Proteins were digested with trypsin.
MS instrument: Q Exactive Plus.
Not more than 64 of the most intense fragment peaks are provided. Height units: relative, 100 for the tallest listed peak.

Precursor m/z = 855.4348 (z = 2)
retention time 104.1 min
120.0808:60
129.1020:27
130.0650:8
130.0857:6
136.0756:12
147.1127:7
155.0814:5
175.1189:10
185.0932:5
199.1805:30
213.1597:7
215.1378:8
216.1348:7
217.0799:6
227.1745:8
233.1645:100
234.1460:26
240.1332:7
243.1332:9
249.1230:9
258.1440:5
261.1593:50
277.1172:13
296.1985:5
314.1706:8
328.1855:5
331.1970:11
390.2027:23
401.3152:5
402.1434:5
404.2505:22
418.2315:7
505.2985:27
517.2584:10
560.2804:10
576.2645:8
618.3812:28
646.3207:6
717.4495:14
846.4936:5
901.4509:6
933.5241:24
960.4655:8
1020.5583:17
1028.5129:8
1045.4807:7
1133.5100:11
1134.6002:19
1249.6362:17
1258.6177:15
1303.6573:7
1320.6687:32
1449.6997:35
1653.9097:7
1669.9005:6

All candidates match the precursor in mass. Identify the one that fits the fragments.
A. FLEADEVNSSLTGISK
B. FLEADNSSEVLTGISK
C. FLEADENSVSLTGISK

FLEADNSSEVLTGISK, listed as B. Matches (b and y ions) = 12 for A, 16 for B and 12 for C.

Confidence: almost certain
Peaks accounted for: 120.0808 [imm. F] | 129.1020 [y1-H2O] | 130.0857 [y1-NH3] | 147.1127 [y1] | 213.1597 [int. VL] | 215.1378 [int. LT] | 216.1348 [y2-H2O] | 217.0799 [int. SE] | 233.1645 [a2] | 234.1460 [y2] | 240.1332 [int. GIS-H2O] | 243.1332 [int. LE] | 258.1440 [int. GIS] | 261.1593 [b2] | 314.1706 [int. LEA] | 390.2027 [b3] | 404.2505 [y4] | 505.2985 [y5] | 576.2645 [b5] | 618.3812 [y6] | 717.4495 [y7] | 846.4936 [y8] | 933.5241 [y9] | 1020.5583 [y10] | 1134.6002 [y11] | 1249.6362 [y12] | 1320.6687 [y13] | 1449.6997 [y14]